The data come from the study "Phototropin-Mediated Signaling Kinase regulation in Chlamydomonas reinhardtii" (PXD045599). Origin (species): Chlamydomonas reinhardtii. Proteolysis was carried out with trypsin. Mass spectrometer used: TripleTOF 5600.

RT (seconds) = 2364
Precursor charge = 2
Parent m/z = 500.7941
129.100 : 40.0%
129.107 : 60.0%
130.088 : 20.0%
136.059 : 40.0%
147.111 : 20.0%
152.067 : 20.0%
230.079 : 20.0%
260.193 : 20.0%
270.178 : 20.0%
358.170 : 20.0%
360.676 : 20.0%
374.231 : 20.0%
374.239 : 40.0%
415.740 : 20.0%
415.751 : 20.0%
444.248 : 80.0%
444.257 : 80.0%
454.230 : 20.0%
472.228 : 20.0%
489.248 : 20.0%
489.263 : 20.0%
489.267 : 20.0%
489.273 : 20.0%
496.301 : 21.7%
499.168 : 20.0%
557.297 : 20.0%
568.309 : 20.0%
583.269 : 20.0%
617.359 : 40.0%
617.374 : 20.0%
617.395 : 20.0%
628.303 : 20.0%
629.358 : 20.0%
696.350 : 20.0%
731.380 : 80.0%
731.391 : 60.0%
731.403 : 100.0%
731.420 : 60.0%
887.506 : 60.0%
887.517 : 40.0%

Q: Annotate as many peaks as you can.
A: 147.111 (y1), 260.193 (y2), 374.239 (y3), 489.267 (y4), 617.359 (y5), 731.403 (y6), 415.740 (y7^2+), 887.506 (y8), 444.248 (y8^2+), 270.178 (b3), 130.088 (y1-NH3), 358.170 (int NKD)

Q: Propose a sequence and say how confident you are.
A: LGVNKDNLK
Estimated probability: 99%
Alternatives: n/a

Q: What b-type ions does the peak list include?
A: b3.

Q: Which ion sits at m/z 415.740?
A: m/z 415.740 represents y7^2+, namely the last 7 residues (VNKDNLK), charge 2+.

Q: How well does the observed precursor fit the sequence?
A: Taking 500.7929 as the calculated m/z, the error equals +2.3 ppm.

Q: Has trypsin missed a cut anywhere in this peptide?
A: 1 altogether: after K5.